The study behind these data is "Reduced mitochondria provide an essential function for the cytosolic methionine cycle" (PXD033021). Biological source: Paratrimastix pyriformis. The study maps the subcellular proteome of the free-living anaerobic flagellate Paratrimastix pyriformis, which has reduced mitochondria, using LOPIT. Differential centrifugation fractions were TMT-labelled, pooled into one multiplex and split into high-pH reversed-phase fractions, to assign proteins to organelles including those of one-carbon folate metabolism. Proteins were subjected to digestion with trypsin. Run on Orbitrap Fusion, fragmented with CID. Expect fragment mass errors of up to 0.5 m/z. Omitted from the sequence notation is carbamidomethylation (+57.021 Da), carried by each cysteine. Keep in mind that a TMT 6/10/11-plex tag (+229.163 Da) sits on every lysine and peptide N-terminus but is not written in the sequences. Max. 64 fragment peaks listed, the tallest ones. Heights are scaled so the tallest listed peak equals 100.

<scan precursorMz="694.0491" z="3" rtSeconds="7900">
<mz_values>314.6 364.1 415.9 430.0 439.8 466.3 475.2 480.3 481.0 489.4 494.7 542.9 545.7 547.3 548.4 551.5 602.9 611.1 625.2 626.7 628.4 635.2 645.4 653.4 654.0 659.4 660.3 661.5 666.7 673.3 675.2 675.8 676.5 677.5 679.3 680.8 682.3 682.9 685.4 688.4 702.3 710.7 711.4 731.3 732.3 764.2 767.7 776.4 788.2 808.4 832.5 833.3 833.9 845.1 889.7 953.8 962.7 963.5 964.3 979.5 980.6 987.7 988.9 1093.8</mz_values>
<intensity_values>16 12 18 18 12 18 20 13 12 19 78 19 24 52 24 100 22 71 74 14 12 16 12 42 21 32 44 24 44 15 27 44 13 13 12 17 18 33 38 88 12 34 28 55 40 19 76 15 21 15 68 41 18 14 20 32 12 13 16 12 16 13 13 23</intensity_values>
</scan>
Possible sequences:
#1 RIEVMENFTALMLQR - very strong
Modified residues: only the fixed ones; Theoretical neutral mass: 2079.1172 Da; Error: +4.0 ppm; Protein match: Succinate-semialdehyde dehydrogenase, mitochondrial (PAPYR_4398, A0ABQ8UMG2); Protein positions: 120-134; Taxon: Paratrimastix pyriformis; Observed mass: 2079.125 Da
Explained peaks: b_5^2+ 430.0 | y_4 547.3 | y_4 isotope 548.4 | b_7^2+ 551.5 | b_8^2+ 625.2 | b_3 628.4 | y_5 660.3 | y_5 isotope 661.5 | b_9^2+ 675.8 | y_11^2+ 677.5 | precursor-H2O^3+ 688.4 | b_10^2+ 710.7 | y_6 731.3 | b_11^2+ 767.7 | y_7 832.5 | y_7 isotope 833.3 | b_13^2+ 889.7 | b_14^2+ 953.8 | y_8 979.5 | b_6 987.7